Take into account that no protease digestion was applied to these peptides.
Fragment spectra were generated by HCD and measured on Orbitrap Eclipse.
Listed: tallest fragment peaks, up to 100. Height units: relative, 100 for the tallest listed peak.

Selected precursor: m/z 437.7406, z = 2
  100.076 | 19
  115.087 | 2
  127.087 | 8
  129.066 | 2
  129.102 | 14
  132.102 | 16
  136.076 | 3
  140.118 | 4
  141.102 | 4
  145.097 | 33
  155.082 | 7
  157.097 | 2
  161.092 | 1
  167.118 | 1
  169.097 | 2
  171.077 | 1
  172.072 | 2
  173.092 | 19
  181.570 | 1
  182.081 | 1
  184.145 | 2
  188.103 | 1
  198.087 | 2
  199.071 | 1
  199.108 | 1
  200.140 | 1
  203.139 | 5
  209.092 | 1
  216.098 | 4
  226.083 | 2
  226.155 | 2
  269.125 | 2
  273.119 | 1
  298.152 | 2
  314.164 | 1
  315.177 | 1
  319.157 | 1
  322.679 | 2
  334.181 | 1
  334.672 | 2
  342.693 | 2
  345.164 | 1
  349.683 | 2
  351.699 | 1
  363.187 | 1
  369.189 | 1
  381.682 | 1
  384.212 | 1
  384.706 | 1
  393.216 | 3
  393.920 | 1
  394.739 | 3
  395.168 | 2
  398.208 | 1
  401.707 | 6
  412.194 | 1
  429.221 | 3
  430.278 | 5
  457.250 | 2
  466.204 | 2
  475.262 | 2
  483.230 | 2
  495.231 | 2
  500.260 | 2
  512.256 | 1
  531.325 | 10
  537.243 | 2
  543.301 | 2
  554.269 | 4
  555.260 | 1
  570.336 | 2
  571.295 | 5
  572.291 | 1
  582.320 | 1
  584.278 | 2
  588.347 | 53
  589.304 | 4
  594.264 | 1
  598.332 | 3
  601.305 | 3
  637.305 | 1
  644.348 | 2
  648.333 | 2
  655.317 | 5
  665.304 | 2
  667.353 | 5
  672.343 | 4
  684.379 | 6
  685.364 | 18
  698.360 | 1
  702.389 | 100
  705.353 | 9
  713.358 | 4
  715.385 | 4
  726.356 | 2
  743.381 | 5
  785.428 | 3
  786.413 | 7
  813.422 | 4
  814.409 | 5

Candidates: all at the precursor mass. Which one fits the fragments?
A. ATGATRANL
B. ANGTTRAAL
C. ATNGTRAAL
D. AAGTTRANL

Best fit: C
Matches among the b and y ions: 6 for A, 7 for B, 11 for C and 3 for D.

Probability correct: 0.99
Peak annotations: y1 132.102, a2 145.097, b2-H2O 155.082, int. NG 172.072, b2 173.092, int. TN-CO 188.103, int. TN-H2O 198.087, y2 203.139, int. TN 216.098, b3-H2O 269.125, int. TNG 273.119, int. GTR 315.177, y7-H2O^2+ 342.693, y7^2+ 351.699, b8-H2O^2+ 363.187, y8-H2O^2+ 393.216, int. NGTR 429.221, y4 430.278, y5 531.325, y6-H2O 570.336, b6-NH3 584.278, y6 588.347, b6 601.305, a7 644.348, b7-NH3 655.317, b7 672.343, y7-H2O 684.379, y7-NH3 685.364, y7 702.389, a8 715.385, b8-NH3 726.356, b8 743.381, y8-H2O 785.428, y8-NH3 786.413